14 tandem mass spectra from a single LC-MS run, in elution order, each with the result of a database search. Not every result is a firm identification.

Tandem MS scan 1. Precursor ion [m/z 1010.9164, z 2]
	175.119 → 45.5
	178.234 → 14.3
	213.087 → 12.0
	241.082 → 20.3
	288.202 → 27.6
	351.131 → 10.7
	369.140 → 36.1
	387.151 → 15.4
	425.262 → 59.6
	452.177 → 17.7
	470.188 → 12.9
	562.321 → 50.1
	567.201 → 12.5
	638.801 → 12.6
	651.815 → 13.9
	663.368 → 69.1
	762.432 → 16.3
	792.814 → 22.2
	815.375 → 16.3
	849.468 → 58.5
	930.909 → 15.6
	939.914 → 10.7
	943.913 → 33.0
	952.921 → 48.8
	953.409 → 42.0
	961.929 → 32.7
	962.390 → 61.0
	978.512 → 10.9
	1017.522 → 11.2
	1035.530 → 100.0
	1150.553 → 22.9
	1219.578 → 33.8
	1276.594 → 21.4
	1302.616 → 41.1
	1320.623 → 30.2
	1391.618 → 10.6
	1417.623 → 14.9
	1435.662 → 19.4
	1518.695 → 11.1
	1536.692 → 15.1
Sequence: EEQTDTS(ph)DGESVTHHIR
Chance of being right: 0.85
Could also be: EEQTDT(ph)SDGESVTHHIR (0.10)
Positional isomers that this scan does not fully resolve.
Chemical formula: C77H122N25O37P
Bond coverage: 11 of 16
Precursor neutral mass: 2019.818 Da
Marked peaks, taking the likeliest candidate:
175.119 y1+
241.082 b2-H2O+
288.202 y2+
369.140 b3-H2O+
387.151 b3+
425.262 y3+
470.188 b4-H2O+
562.321 y4+
663.368 y5+
762.432 y6+
849.468 y7+
961.929 precursor-H3PO4++
978.512 y8+
1017.522 y9-H2O+
1035.530 y9+
1150.553 y10+
1219.578 y11-H3PO4+
1320.623 y12-H3PO4+
1435.662 y13-H3PO4+
1536.692 y14-H3PO4+

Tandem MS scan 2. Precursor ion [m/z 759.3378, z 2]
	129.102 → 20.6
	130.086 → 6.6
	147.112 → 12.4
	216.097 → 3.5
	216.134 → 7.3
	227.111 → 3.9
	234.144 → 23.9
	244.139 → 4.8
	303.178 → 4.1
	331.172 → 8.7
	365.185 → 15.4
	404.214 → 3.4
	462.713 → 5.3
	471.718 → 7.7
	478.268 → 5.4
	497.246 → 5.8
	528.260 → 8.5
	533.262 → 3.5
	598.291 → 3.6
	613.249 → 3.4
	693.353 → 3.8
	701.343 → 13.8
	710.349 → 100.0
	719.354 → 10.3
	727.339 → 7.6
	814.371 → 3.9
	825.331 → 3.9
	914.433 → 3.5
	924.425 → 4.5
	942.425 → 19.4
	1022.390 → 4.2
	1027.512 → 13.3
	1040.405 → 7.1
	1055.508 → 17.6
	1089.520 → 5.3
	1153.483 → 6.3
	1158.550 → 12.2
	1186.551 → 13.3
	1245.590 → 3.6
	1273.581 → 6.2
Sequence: SRSPS(ph)TESQLMSK
Chance of being right: 0.75
Could also be: SRSPST(ph)ESQLMSK (0.20)
Positional isomers that this scan does not fully resolve.
Precursor neutral mass: 1516.661 Da
Marked peaks, taking the likeliest candidate:
129.102 y1-H2O+
130.086 y1-NH3+
147.112 y1+
216.097 internal-SQ
216.134 y2-H2O+
227.111 b2-NH3+
234.144 y2+
244.139 b2+
303.178 a3+
331.172 b3+
365.185 y3+
471.718 b9-H3PO4++
478.268 y4+
497.246 b5-H3PO4+
528.260 b10-H3PO4++
598.291 b6-H3PO4+
693.353 y6+
710.349 precursor-H3PO4++
727.339 b7-H3PO4+
814.371 b8-H3PO4+
942.425 b9-H3PO4+
1022.390 b9-H2O+
1040.405 b9+
1055.508 b10-H3PO4+
1089.520 y10-H3PO4+
1153.483 b10+
1186.551 b11-H3PO4+
1273.581 b12-H3PO4+

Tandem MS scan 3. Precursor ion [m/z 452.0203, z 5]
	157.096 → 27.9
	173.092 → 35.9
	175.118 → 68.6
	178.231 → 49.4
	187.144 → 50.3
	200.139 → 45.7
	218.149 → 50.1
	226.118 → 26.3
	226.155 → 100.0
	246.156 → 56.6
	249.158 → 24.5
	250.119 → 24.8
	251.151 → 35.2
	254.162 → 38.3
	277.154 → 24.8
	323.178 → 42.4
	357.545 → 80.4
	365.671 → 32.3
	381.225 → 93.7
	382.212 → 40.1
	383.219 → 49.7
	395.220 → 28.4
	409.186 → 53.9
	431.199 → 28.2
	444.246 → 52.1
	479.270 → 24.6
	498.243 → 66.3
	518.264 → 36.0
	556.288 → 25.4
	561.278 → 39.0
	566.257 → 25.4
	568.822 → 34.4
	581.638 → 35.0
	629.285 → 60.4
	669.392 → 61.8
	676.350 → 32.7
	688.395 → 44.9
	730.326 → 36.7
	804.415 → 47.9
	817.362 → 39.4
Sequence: RPS(ph)QRSKYLATASTMDHAR
Chance of being right: 0.50
Could also be: RPSQRS(ph)KYLATASTMDHAR (0.35); RPSQRSKY(ph)LATASTMDHAR (0.05); RPSQRSKYLAT(ph)ASTMDHAR (0.05)
Positional isomers that this scan does not fully resolve.
Precursor neutral mass: 2255.065 Da
Marked peaks, taking the likeliest candidate:
175.118 y1+
246.156 y2+
254.162 b2+
323.178 b3-H3PO4+
365.671 y6++
383.219 y3+
409.186 y7++
498.243 y4+
629.285 y5+
730.326 y6+
817.362 y7+

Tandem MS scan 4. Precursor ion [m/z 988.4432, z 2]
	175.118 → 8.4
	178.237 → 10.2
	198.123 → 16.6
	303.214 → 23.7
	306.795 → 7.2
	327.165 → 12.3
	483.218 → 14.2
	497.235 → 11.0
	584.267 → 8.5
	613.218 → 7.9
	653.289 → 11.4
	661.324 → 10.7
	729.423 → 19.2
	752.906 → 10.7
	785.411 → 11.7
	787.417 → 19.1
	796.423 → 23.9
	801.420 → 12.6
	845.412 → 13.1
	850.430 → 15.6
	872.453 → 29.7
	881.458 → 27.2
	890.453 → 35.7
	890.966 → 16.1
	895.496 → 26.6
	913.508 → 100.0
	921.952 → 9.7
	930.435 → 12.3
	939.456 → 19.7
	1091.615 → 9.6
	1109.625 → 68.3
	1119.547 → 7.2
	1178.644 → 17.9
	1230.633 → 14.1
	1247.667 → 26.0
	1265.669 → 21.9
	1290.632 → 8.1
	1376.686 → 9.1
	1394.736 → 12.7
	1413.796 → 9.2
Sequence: TSS(ph)KESS(ph)PVPSPTLDRK
Chance of being right: 0.75
Could also be: TS(ph)SKESS(ph)PVPSPTLDRK (0.10); T(ph)SSKESS(ph)PVPSPTLDRK (0.05)
Positional isomers that this scan does not fully resolve.
Precursor neutral mass: 1974.872 Da
Marked peaks, taking the likeliest candidate:
303.214 y2+
613.218 b5+
729.423 y6+
845.412 y15-H3PO4++
895.496 y8-H2O+
913.508 y8+
939.456 precursor-H3PO4++
1091.615 y10-H2O+
1109.625 y10+
1178.644 y11-H3PO4+
1265.669 y12-H3PO4+
1394.736 y13-H3PO4+

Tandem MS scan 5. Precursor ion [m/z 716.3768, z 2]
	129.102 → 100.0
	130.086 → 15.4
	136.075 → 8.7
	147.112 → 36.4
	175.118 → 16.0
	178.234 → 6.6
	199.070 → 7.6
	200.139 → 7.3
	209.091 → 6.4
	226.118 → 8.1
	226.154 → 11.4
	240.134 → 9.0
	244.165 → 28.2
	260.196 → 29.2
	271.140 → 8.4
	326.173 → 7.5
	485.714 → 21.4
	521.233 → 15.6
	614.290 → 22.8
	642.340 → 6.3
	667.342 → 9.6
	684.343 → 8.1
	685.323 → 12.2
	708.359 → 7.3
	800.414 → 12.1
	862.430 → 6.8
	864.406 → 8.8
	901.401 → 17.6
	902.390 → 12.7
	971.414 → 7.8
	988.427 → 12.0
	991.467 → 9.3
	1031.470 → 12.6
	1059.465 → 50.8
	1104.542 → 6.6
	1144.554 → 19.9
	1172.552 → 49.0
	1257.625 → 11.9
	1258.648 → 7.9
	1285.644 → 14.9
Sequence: RDVAGDASESALLK
Chance of being right: 0.99
Chemical formula: C59H102N18O23
Bond coverage: 7 of 13
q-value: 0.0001
Precursor neutral mass: 1430.739 Da
Marked peaks:
129.102 y1-H2O+
130.086 y1-NH3+
147.112 y1+
260.196 y2+
485.714 b10-H2O++
521.233 b11-H2O++
614.290 b6+
685.323 b7+
901.401 b9+
971.414 b10-NH3+
988.427 b10+
1031.470 a11+
1059.465 b11+
1144.554 a12+
1172.552 b12+
1257.625 y13-H2O+
1285.644 b13+

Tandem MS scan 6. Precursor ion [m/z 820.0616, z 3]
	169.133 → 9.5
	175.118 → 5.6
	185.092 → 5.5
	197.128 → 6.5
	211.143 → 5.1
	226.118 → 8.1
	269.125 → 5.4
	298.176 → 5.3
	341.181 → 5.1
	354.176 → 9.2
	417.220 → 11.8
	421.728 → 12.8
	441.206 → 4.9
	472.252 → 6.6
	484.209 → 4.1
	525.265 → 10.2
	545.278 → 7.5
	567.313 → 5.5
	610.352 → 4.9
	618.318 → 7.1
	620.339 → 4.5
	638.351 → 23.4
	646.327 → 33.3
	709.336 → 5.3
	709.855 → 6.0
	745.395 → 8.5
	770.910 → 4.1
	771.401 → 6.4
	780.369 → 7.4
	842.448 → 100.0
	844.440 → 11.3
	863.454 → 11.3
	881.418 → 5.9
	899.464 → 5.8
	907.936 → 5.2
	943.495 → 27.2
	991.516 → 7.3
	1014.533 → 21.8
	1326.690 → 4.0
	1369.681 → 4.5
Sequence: LPSPTAAPQQSAS(ph)QATPVTQGQGR
Chance of being right: 0.55
Could also be: LPSPTAAPQQS(ph)ASQATPVTQGQGR (0.40)
Positional isomers that this scan does not fully resolve.
Precursor neutral mass: 2457.163 Da
Marked peaks, taking the likeliest candidate:
169.133 internal-PV-CO
175.118 y1+
185.092 internal-PS
197.128 internal-PV
211.143 b2+
226.118 internal-PQ
298.176 b3+
341.181 internal-PTAA
354.176 internal-PQQ
417.220 y4+
421.728 y8++
441.206 internal-PQQS
472.252 y9++
525.265 internal-PSPTAA
545.278 y5+
567.313 b6+
610.352 a7+
620.339 b7-H2O+
638.351 b7+
646.327 y6+
745.395 y7+
842.448 y8+
863.454 b9+
943.495 y9+
991.516 b10+
1014.533 y10+
1369.681 y14-H3PO4+

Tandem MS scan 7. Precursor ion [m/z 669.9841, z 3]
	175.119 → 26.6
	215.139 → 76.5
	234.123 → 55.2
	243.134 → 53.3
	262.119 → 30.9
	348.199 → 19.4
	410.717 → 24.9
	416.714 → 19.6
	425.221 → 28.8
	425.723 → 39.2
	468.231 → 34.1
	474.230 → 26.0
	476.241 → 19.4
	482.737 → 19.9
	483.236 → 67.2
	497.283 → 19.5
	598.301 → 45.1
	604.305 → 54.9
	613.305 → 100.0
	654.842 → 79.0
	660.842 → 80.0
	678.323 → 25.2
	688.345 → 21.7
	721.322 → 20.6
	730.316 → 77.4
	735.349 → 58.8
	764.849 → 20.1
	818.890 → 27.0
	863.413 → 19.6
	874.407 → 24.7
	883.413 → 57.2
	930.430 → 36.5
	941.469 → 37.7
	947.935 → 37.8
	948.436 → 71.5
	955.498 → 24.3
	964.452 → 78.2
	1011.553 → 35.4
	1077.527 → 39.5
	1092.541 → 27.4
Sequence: IEEGMDQINKDMKEAEK
Chance of being right: 0.90
Chemical formula: C82H138N22O32S2
Bond coverage: 5 of 16
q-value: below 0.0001
Precursor neutral mass: 2006.930 Da
Marked peaks:
215.139 a2+
243.134 b2+
476.241 y4+
818.890 y14++
874.407 y15-H2O++
883.413 y15++
947.935 y16++
948.436 y16++ M+1
1092.541 y9+

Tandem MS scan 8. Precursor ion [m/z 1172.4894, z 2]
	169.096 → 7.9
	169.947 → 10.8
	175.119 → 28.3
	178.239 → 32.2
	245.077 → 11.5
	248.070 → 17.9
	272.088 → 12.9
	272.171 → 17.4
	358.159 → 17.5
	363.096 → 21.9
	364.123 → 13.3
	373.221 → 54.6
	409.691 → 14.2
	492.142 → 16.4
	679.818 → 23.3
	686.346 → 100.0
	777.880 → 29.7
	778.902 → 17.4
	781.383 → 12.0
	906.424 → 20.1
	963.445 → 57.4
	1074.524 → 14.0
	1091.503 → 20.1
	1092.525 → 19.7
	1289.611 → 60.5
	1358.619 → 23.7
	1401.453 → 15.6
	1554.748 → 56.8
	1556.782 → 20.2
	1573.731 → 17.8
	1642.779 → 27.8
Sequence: SC(cam)DELSPVS(ph)PTQGGYPSEPTR
Chance of being right: 0.99
Chemical formula: C94H147N26O40PS
Bond coverage: 10 of 20
Precursor neutral mass: 2342.964 Da
Marked peaks:
175.119 y1+
245.077 internal-DE
248.070 b2+
358.159 internal-DEL
363.096 b3+
373.221 y3+
492.142 b4+
679.818 y13-H3PO4++
686.346 y6+
777.880 y15-H3PO4++
906.424 y8+
963.445 y9+
1091.503 y10+
1289.611 y12+
1358.619 y13-H3PO4+
1554.748 y15-H3PO4+

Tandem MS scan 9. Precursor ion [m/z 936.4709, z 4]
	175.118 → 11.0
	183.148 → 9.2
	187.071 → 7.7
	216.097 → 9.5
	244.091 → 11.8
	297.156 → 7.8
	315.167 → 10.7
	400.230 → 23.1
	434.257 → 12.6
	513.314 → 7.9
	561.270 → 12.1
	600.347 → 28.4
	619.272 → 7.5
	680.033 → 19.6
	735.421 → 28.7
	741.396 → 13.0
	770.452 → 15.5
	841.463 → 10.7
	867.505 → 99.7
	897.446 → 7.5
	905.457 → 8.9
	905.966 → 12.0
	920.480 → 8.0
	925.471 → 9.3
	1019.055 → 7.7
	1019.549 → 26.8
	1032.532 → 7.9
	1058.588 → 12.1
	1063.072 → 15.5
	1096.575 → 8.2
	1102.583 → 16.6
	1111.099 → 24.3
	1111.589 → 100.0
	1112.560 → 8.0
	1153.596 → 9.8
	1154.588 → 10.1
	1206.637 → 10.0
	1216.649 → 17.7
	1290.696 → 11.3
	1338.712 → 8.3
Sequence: GEGVSQVGPGTPPAPES(ph)PRKPISGVQGNDPGISLPQR
Chance of being right: 0.75
Could also be: GEGVSQVGPGT(ph)PPAPESPRKPISGVQGNDPGISLPQR (0.10); GEGVS(ph)QVGPGTPPAPESPRKPISGVQGNDPGISLPQR (0.05)
Positional isomers that this scan does not fully resolve.
Precursor neutral mass: 3741.854 Da
Marked peaks, taking the likeliest candidate:
175.118 y1+
187.071 b2+
216.097 a3+
244.091 b3+
297.156 internal-VSQ-H2O
315.167 internal-VSQ
400.230 y3+
434.257 y8++
513.314 y4+
600.347 y5+
770.452 y7+
867.505 y8+
925.471 y26+++
1058.588 y20++
1096.575 y10+
1153.596 y11+
1338.712 y26-H3PO4++

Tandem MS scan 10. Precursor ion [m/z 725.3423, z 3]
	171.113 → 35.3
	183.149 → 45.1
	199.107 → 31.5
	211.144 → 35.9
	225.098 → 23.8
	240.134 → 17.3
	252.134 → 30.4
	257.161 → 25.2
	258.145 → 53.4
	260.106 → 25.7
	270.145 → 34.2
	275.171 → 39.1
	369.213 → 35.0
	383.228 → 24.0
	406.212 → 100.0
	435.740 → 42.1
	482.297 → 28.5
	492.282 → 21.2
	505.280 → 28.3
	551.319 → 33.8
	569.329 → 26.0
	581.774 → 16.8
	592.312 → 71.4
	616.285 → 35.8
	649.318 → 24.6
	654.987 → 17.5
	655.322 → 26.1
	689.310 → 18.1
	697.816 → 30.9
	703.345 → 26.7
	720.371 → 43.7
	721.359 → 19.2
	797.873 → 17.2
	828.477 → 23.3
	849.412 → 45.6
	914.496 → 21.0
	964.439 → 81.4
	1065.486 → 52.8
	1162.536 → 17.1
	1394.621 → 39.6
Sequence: LPTAVSLYS(ph)PTDEQSVMQK
Chance of being right: 0.99
Chemical formula: C91H149N22O35PS
Bond coverage: 13 of 18
Precursor neutral mass: 2173.005 Da
Marked peaks:
171.113 internal-AV
183.149 a2+
199.107 internal-PT
211.144 b2+
252.134 internal-PTA-H2O
257.161 y2-H2O+
258.145 y2-NH3+
260.106 internal-MQ
270.145 internal-PTA
275.171 y2+
369.213 internal-PTAV
383.228 b4+
406.212 y3+
482.297 b5+
505.280 y4+
551.319 b6-H2O+
569.329 b6+
581.774 y10++
592.312 y5+
616.285 y11-H3PO4++
697.816 y12-H3PO4++
703.345 y6-NH3+
720.371 y6+
797.873 y14-H3PO4++
849.412 y7+
914.496 b9-H3PO4+
964.439 y8+
1065.486 y9+
1162.536 y10+
1394.621 y12-H3PO4+

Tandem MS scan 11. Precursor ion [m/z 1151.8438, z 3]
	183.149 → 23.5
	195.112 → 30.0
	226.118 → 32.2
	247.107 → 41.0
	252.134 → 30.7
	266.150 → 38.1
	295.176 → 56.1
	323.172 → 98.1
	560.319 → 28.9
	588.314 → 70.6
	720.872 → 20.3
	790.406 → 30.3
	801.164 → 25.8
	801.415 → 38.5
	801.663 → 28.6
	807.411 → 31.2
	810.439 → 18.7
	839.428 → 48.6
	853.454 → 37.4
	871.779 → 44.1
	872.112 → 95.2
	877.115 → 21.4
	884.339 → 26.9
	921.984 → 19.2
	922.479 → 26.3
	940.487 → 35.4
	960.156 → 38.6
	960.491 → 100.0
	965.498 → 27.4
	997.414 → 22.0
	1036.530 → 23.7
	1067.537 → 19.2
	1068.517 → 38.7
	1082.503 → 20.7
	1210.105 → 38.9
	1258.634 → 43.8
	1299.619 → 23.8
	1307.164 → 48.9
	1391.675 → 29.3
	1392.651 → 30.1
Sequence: YTVPLPSPVQDSENLSGES(ph)GSFYEGTDDKVR
Chance of being right: 0.15
Could also be: YTVPLPS(ph)PVQDSENLSGESGSFYEGTDDKVR (0.15); YTVPLPSPVQDSENLS(ph)GESGSFYEGTDDKVR (0.10); YTVPLPSPVQDSENLSGESGS(ph)FYEGTDDKVR (0.10); none of these (0.50)
Positional isomers that this scan does not fully resolve.
Precursor neutral mass: 3452.510 Da
Marked peaks, taking the likeliest candidate:
247.107 b2-H2O+
790.406 y7+
1082.503 y9+

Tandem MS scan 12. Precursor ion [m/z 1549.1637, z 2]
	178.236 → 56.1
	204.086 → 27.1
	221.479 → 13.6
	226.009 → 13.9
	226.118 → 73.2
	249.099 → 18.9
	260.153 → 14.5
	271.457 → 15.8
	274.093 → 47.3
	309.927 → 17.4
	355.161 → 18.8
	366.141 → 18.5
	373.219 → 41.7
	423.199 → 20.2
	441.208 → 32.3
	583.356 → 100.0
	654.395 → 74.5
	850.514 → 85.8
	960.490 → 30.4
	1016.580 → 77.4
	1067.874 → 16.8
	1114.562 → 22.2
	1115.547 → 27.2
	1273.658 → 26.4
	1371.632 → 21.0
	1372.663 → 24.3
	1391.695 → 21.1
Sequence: EMAPQSQPQEELEMGS(ph)MPS(ph)PVAPLPTR
Chance of being right: 0.55
Could also be: EMAPQS(ph)QPQEELEMGSMPS(ph)PVAPLPTR (0.05); none of these (0.40)
Positional isomers that this scan does not fully resolve.
Precursor neutral mass: 3096.313 Da
Marked peaks, taking the likeliest candidate:
226.118 internal-PQ
355.161 internal-PQE
373.219 y3+
441.208 internal-PQSQ
583.356 y5+
654.395 y6+
850.514 y8+
1016.580 y10-H3PO4+
1114.562 y10+

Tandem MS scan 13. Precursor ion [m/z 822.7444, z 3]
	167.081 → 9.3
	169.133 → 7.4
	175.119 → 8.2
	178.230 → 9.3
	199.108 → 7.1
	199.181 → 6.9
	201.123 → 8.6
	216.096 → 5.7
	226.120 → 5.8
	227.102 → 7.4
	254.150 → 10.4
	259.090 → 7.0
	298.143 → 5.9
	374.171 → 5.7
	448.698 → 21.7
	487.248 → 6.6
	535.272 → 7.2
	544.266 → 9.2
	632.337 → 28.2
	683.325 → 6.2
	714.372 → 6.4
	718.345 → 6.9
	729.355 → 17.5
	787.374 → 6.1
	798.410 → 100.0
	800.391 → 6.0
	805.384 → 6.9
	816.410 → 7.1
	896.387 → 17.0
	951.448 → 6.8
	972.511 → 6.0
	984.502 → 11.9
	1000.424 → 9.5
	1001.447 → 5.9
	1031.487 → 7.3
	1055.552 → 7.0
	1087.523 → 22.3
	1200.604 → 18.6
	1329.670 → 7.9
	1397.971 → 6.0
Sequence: TSNALEKDLDLLASVPS(ph)PSSVSR
Chance of being right: 0.90
Chemical formula: C101H173N28O41P
Bond coverage: 8 of 22
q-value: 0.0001
Precursor neutral mass: 2465.211 Da
Marked peaks:
175.119 y1+
374.171 b4+
448.698 y8++
487.248 b5+
544.266 b10++
632.337 y6+
798.410 y8-H3PO4+
896.387 y8+
972.511 b9+
984.502 y10-H3PO4+
1055.552 y11-H3PO4+
1087.523 b10+
1200.604 b11+

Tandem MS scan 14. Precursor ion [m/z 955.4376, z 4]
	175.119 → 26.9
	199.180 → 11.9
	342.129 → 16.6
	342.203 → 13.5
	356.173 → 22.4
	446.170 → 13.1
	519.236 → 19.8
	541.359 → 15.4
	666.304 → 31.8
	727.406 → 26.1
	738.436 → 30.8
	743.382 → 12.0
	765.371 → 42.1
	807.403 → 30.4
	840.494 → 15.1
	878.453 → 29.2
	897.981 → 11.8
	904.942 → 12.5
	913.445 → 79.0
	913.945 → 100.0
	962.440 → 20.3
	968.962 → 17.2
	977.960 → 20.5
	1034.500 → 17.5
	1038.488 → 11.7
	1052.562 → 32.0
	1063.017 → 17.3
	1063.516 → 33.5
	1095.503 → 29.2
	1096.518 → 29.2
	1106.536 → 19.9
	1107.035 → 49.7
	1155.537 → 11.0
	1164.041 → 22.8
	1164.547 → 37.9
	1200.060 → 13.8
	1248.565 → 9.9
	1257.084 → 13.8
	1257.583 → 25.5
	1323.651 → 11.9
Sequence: FAHYFVLC(cam)GIDADSGLEPDELAGENFDQS(ph)PLRR
Chance of being right: 0.99
Chemical formula: C165H245N44O57PS
Bond coverage: 12 of 32
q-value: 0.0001
Precursor neutral mass: 3817.721 Da
Marked peaks:
175.119 y1+
342.129 internal-EPD
356.173 b3+
446.170 internal-C(cam)GID
519.236 b4+
541.359 y4+
666.304 b5+
738.436 y6-H3PO4+
765.371 b6+
807.403 y14-H3PO4++
878.453 b7+
913.445 y16-H3PO4++
913.945 y16-H3PO4++ M+1
962.440 y16++
977.960 y17-H3PO4++
1034.500 y18-H3PO4++
1038.488 b8+
1063.017 y19-H3PO4++
1063.516 y19-H3PO4++ M+1
1095.503 b9+
1106.536 y20-H3PO4++
1107.035 y20-H3PO4++ M+1
1155.537 y20++
1164.041 y21-H3PO4++
1164.547 y21-H3PO4++ M+1
1248.565 y22++
1257.084 y23-H3PO4++
1257.583 y23-H3PO4++ M+1

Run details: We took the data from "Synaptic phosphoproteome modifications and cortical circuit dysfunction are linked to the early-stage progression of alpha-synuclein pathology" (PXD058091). Sample from Mus musculus. Recorded for this sample: strain: C57; material: sensorimotor cortex homogenate; treatment: alpha-synuclein preformed fibrils; time: 3 months post-injection; extract: phosphopeptide enrichment (PolyMAC). The proteins had been digested by trypsin. Measured on Orbitrap Fusion Lumos (HCD).